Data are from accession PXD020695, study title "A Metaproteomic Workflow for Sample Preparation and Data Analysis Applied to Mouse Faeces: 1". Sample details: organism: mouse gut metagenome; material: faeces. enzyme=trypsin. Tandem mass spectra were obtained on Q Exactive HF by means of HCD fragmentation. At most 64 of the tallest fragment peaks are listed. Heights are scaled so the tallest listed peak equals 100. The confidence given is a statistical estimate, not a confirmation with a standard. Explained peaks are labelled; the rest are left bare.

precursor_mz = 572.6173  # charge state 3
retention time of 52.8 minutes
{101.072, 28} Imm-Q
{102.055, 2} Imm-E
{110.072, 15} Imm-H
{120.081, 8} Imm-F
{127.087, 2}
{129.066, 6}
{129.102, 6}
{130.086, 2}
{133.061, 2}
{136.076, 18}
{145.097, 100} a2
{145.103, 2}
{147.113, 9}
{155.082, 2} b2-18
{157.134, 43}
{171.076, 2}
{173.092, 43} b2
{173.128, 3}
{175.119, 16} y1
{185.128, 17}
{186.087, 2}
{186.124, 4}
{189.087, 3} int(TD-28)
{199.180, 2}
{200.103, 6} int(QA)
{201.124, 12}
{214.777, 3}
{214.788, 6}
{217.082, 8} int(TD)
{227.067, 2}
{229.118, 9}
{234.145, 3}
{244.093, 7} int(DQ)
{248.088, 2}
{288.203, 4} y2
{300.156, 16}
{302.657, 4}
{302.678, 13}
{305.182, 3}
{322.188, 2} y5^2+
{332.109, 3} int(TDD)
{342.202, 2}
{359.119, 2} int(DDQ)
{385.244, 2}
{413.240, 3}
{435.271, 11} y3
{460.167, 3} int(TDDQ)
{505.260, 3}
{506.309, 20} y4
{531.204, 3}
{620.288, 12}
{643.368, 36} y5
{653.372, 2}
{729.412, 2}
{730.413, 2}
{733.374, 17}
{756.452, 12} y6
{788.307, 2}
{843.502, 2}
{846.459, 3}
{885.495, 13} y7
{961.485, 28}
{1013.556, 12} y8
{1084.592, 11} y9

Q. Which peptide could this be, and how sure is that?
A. TATDDQAQEIHAFIR
Match probability: 99%

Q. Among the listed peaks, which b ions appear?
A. b2.

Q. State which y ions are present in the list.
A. y1, y2, y3, y4, y5, y6, y7, y8 and y9.

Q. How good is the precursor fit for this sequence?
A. theoretical_mz=572.6164; error=+1.5 ppm.

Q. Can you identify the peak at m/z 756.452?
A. m/z 756.452, ion y6, the last 6 residues (IHAFIR), charge 1+.